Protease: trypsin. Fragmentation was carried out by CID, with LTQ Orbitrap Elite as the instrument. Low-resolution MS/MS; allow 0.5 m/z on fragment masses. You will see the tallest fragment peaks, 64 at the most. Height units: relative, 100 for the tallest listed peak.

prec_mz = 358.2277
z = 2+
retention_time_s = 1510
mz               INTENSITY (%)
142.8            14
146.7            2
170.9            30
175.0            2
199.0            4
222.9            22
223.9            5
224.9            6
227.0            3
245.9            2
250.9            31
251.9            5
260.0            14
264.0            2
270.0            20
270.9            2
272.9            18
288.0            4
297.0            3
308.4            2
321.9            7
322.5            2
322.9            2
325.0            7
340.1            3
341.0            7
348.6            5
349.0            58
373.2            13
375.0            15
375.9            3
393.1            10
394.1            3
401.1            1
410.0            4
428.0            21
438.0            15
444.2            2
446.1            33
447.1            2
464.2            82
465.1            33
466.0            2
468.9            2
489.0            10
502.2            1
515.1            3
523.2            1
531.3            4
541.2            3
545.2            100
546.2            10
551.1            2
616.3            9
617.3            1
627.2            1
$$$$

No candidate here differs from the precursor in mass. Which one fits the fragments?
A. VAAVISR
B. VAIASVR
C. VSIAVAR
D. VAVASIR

D, i.e. VAVASIR. The number of matched b and y ions is 9 for A, 7 for B, 5 for C and 14 for D.

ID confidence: 98%
Assigned peaks: a2 142.8, b2 170.9, y1 175.0, b3 270.0, y5^2 272.9, y2 288.0, b4 341.0, precursor-H2O^2 349.0, y3 375.0, y3 iso1 375.9, b5-H2O 410.0, b5 428.0, y4 446.1, y4 iso1 447.1, b6 541.2, y5 545.2, y5 iso1 546.2, y6 616.3, y6 iso1 617.3